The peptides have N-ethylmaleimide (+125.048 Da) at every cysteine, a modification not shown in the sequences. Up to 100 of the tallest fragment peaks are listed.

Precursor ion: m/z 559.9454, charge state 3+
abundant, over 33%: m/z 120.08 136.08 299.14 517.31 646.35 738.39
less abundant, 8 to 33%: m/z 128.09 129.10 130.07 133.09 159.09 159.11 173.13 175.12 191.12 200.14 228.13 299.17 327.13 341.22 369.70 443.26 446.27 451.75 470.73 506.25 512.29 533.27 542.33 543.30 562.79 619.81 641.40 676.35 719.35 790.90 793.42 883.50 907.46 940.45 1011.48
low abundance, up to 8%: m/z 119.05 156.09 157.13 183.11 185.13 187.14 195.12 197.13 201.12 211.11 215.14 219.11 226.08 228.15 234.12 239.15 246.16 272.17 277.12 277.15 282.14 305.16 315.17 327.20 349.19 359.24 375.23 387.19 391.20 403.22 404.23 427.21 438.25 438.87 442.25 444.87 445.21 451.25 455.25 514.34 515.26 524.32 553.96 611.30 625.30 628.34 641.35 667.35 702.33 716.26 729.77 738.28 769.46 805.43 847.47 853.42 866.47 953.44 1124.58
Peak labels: 175.12 [y1]; 375.23 [y3]; 512.29 [y4]; 369.70 [y6(2+)]; 853.42 [y7]; 427.21 [y7(2+)]; 470.73 [y8(2+)]; 1011.48 [y9]; 506.25 [y9(2+)]; 1124.58 [y10]; 562.79 [y10(2+)]; 619.81 [y11(2+)]; 676.35 [y12(2+)]; 327.13 [b2]; 667.35 [b5]; 738.39 [b6]; 940.45 [b8]; 611.30 [y11-NH3(2+)]; 299.14 [a2]; 299.17 [int NLA]; 341.22 [int LNL]; 387.19 [int LASD]; 391.20 [int YLN]; 136.08 [imm(Y)]
Call: YYLNLASDPEHTVR 0.99
Modified residues: none | Error: -0.9 ppm | Bond coverage: 10 of 13 | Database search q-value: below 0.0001 | Protein match: E3 ubiquitin-protein ligase listerin (Ltn1, Q9VW09) | Location: 115-128 | Organism: Drosophila melanogaster | Measured neutral mass: 1676.814 Da | Order not shown by the fragments: P9-E10, T12-V13

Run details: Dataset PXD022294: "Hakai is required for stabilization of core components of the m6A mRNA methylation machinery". Organism(s): Drosophila melanogaster. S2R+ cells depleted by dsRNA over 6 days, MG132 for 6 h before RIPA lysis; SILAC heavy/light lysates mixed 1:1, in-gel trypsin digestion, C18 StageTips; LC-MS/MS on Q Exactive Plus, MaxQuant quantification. Peptides were produced with trypsin as the protease. The fragmentation method was HCD, and the measurements were made on Q Exactive Plus.